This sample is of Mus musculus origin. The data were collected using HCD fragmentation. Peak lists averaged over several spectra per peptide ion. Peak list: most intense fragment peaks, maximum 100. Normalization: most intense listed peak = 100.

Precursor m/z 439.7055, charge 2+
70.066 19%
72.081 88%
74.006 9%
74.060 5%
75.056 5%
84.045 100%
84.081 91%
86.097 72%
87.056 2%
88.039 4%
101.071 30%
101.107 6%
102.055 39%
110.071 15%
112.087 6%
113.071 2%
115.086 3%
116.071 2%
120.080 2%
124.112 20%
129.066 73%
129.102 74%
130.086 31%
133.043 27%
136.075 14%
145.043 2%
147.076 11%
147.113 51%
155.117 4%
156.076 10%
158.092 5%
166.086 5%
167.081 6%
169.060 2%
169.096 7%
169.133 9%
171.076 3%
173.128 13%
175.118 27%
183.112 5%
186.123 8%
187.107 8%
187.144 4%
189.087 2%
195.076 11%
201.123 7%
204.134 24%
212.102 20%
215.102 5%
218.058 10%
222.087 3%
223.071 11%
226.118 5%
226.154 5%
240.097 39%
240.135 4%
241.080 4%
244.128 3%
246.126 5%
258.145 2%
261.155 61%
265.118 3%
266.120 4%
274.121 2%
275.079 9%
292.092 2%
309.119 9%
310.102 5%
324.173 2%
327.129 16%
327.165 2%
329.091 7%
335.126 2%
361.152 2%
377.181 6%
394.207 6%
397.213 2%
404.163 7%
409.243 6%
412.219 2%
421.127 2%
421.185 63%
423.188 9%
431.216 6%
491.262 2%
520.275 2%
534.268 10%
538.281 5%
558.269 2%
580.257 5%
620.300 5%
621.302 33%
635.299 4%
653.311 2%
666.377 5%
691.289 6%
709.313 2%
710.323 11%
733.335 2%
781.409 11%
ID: EQSLC(cam)GGK
Estimated confidence: almost certain
PTMs: carbamidomethylation on C5 | Formula: C34H59N11O14S | Calculated monoisotopic mass: 877.3964 Da | Matched intensity: 57% | Cleavages seen: 6 of 7 | Organism: Mus musculus | Order not shown by the fragments: E1-Q2
Peak labels:
- imm. E-H2O, 84.045
- imm. K-NH3, 84.081
- imm. L/I, 86.097
- imm. Q, 101.071
- imm. K, 101.107
- a1, 102.055
- y1-H2O, 129.102
- y1-NH3, 130.086
- imm. C(cam), 133.043
- y1, 147.113
- y2-H2O, 186.123
- y2-NH3, 187.107
- y2, 204.134
- b2-H2O, 240.097
- b2-NH3, 241.080
- y3-NH3, 244.128
- y3, 261.155
- int. C(cam)GG, 275.079
- b3-H2O, 327.129
- int. SLC(cam), 361.152
- y4-NH3, 404.163
- y4, 421.185
- y5, 534.268
- y6, 621.302